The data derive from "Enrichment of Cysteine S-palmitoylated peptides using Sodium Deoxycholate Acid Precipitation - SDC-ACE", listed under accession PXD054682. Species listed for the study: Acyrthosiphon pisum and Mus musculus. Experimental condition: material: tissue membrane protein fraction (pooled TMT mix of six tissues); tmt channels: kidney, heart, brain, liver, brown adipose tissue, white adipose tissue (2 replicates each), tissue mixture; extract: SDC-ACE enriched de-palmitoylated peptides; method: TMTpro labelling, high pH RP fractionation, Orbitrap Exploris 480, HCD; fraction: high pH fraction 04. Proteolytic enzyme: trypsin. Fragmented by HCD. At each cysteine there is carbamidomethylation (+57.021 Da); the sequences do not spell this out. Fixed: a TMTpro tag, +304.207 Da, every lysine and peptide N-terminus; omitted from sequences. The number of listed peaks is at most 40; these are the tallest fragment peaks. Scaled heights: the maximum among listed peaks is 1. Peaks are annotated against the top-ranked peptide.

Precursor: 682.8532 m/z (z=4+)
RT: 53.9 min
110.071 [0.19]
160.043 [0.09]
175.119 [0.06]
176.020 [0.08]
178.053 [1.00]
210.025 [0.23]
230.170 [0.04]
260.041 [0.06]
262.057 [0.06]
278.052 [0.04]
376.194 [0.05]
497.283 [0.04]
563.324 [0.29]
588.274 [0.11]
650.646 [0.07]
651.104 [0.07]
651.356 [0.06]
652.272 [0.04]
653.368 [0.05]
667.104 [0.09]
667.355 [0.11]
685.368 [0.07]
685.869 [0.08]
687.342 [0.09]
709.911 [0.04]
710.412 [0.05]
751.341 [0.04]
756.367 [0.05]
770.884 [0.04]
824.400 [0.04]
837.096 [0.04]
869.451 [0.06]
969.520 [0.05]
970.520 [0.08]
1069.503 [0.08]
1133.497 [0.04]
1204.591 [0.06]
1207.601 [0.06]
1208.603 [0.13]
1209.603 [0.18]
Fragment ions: y1 (175.119), y4 (376.194), y6 (652.272), y7 (751.341), y11 (1133.497), b5^2+ (563.324), b7^2+ (685.368), y6-64 (588.274), y7-64 (687.342), y8-64 (824.400), y11-64 (1069.503), H immonium (110.071), b7^2+ 13C (685.869)
Putative peptide: SADKDPM(+15.99)LLSGTHVM(+15.99)EGSGR (0.90)
PTMs: oxidation on M7 and oxidation on M15
Theoretical neutral mass: 2727.3817 Da
Error: +0.7 ppm
Explained intensity: 29%
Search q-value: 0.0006
Organism: Mus musculus
Measured neutral mass: 2727.384 Da
Stretches of unproven order: S1-D5, P6-M7, S10-H13, M15-E16, G17-G19